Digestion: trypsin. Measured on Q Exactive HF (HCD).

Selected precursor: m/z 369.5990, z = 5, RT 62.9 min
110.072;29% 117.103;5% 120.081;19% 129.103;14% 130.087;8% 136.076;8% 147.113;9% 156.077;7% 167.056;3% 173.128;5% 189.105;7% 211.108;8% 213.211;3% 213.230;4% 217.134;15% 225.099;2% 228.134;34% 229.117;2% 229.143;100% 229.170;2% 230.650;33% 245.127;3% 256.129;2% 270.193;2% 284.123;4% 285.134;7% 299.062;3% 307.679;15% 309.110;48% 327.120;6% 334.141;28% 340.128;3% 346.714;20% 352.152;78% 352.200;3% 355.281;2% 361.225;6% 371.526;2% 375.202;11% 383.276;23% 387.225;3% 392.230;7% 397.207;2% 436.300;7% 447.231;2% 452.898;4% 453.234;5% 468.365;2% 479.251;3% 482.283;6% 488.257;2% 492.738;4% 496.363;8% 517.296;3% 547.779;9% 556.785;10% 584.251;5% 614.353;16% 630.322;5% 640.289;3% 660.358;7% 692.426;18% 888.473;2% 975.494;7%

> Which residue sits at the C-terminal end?
K, that is, lysine.

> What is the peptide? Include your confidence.
VQFIPFHSDLGYRHK
Confidence: 0.99

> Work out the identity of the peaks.
110.07 Imm-H, 120.08 Imm-F, 129.10 y1-H2O, 130.09 y1-NH3, 136.08 Imm-Y, 147.11 y1, 211.11 b2-NH3, 228.13 b2, 340.13 internal HSD, 371.53 y9+++, 375.20 b3, 387.23 y6++, 452.90 y11+++, 453.23 y11+++ 13C, 479.25 y8-H2O++, 488.26 y8++, 547.78 y9-H2O++, 556.79 y9++, 584.25 internal PFHSD, 630.32 y10++, 660.36 y5, 888.47 y7, 975.49 y8

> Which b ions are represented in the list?
b2 and b3.

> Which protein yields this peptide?
Lysophosphatidylserine lipase ABHD12 (Abhd12, Q99LR1), residues 359 to 373.

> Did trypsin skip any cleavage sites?
No cut occurred after R13, so the count is 1.

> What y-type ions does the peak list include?
y1, y5, y6, y7, y8, y9, y10 and y11.